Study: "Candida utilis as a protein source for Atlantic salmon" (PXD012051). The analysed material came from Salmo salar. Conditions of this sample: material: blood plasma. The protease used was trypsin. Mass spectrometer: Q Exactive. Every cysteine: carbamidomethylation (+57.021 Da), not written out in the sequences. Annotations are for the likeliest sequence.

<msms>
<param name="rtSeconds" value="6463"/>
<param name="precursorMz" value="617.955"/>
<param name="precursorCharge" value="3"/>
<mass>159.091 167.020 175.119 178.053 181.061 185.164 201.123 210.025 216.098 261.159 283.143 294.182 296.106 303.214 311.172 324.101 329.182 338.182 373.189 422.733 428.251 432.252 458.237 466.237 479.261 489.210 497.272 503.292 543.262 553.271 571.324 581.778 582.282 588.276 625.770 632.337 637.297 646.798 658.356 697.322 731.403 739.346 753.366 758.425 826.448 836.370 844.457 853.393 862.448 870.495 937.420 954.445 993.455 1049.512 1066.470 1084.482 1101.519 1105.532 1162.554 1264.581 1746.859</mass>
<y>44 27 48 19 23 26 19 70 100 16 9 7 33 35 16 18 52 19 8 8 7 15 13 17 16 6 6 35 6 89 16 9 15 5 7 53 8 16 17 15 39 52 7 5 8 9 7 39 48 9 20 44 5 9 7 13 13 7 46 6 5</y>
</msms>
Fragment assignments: 175.119: y1 +R, 338.182: y2 +Y, 466.237: y3 +Q, 553.271: y4 +S, 739.346: y5 +W, 853.393: y6 +N, 954.445: y7 +T, 1101.519: y8 +F, 1264.581: y9 +Y, 216.098: b2 +SQ, 329.182: b3 +L, 428.251: b4 +V, 588.276: b5 +C, 836.370: y6-NH3, 937.420: y7-NH3, 1084.482: y8-NH3, 311.172: b3-H2O, 296.106: CY-CO internal, 324.101: CY internal, 373.189: LVC internal, 489.210: TNWS internal, 159.091: Imm-W
Peptide matches:
#1 SQLVCYFTNWSQYR [secure]
Mods: only the fixed ones; Molecular formula: C84H118N22O24S; Theoretical neutral mass: 1850.8410 Da; Backbone bonds with an ion: 12 of 13; Source protein: chitinase (LOC106577510, A0A1S3N6L1); Location: 21-34; Taxon: Salmo salar; Peptide ends: one end was not made by the enzyme; Order not shown by the fragments: S1-Q2